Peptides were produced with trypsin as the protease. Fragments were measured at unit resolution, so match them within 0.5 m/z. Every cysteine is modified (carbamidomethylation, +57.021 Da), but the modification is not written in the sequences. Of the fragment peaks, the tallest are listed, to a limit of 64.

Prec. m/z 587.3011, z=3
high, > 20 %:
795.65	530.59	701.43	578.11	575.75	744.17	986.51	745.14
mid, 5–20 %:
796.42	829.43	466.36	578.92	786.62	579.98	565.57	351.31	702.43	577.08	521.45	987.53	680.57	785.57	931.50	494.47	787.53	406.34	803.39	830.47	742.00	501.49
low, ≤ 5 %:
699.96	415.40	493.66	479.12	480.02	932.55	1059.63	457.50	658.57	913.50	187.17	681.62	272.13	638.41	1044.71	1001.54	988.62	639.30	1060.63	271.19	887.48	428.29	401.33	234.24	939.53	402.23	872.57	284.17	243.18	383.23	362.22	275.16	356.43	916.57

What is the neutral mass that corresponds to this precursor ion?
1758.881 Da, the result of (m/z minus 1.00728) times 3.

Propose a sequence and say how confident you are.
GITEECLKQPSLEQK
How sure: high, 99%
Other candidates: -

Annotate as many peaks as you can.
b3 at 272.13, y6++ at 351.31, y7-H2O++ at 406.34, y7++ at 415.40, b8++ at 466.36, b9-H2O++ at 521.45, b9++ at 530.59, y11++ at 680.57, y6 at 701.43, y6 M+1 at 702.43, y13-H2O++ at 786.62, y13++ at 795.65, b7 at 803.39, y7 at 829.43, y7 M+1 at 830.47, b8-H2O at 913.50, b8 at 931.50, b8 M+1 at 932.55, b9 at 1059.63, b9 M+1 at 1060.63

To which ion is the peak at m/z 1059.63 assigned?
The identity of the m/z 1059.63 peak is b9: the first 9 residues (GITEECLKQ), charge 1+.